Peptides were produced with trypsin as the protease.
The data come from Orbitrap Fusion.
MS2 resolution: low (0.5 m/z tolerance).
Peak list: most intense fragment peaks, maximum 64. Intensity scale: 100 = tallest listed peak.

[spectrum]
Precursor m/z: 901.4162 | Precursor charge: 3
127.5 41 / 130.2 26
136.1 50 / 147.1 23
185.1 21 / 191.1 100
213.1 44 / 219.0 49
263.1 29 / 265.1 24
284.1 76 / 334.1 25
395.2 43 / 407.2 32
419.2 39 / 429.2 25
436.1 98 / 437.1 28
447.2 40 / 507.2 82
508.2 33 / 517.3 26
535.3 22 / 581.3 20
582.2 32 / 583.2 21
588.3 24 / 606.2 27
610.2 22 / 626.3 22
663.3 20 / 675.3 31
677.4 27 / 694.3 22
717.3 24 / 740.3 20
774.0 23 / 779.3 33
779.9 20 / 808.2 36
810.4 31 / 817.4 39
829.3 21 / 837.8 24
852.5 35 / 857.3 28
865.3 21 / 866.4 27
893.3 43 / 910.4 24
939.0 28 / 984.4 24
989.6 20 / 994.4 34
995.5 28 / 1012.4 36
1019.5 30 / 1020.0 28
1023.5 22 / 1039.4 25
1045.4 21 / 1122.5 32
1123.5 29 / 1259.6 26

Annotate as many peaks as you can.
191.1 is a2, 136.1 is Y immonium, 219.0 is b2, 1012.4 is b9-H2O, 852.5 is y22+++, 994.4 is y8, 779.3 is y13++, 407.2 is y3, 1122.5 is y9, 1019.5 is y17++, 606.2 is y5, 677.4 is y6, 1259.6 is y10, 517.3 is y4-H2O, 588.3 is y5-H2O, 147.1 is y1, 535.3 is y4, 694.3 is y11++

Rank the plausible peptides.
M(+15.99)APDAYYTTDIGQHQMWAAQFLK - confident

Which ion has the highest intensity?
At m/z 191.1 the ion is a2, which denotes the first 2 residues (MA), charge 1+, minus CO.

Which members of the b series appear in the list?
b2.